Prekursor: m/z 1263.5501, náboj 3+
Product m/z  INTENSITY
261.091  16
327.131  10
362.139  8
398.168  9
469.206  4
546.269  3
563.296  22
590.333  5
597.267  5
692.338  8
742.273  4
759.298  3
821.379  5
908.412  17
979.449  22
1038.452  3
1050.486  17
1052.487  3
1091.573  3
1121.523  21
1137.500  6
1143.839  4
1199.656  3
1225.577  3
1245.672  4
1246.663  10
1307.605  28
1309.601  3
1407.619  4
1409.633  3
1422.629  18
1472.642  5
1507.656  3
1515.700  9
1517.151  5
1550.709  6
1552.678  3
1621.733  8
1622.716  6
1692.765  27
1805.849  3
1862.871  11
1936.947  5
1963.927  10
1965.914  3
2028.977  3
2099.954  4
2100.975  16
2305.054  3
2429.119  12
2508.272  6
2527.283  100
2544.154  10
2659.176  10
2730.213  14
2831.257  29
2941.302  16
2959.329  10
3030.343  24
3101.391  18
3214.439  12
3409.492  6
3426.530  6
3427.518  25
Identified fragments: 563.296 [y4], 692.338 [y5], 821.379 [y6], 908.412 [y7], 979.449 [y8], 1050.486 [y9], 1121.523 [y10], 1307.605 [y11], 1422.629 [y12], 1621.733 [y14], 1692.765 [y15], 1805.849 [y16], 1862.871 [y17], 1963.927 [y18], 2100.975 [y19], 2429.119 [y22], 2544.154 [y23], 2659.176 [y24], 2730.213 [y25], 2831.257 [y26], 2959.329 [y27], 3030.343 [y28], 3101.391 [y29], 3427.518 [y32], 261.091 [b2], 362.139 [b3], 759.298 [b7], 546.269 [y4-NH3], 1407.619 [y26-NH3^2], 2941.302 [y27-H2O], 3409.492 [y32-H2O], 742.273 [b7-NH3], 327.131 [int(PDN)], 398.168 [int(PDNA)], 469.206 [int(PDNAA)], 597.267 [int(PDNAAQ)]
Peptide: METPDNAAQTADDAQEHTGIAAQDWAAASEEPQYR
How sure: high, 99%
Backbone bonds with an ion: 25 of 34; Protein: Ferritin-like domain-containing protein (SRIMR7_13695, A0ABY3Z0C8); Protein positions: 1-35; Protein's organism: Streptomyces rimosus; Measured neutral mass: 3787.628 Da

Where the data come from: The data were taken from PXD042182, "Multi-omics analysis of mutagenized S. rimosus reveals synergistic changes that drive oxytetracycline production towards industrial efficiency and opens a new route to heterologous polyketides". The sample comes from Streptomyces rimosus subsp. rimosus. Conditions of this sample: material: cells. For digestion, trypsin was used. The instrument was Q Exactive HF. Processing: isotope clusters collapsed and converted to charge 1; other peaks left as measured.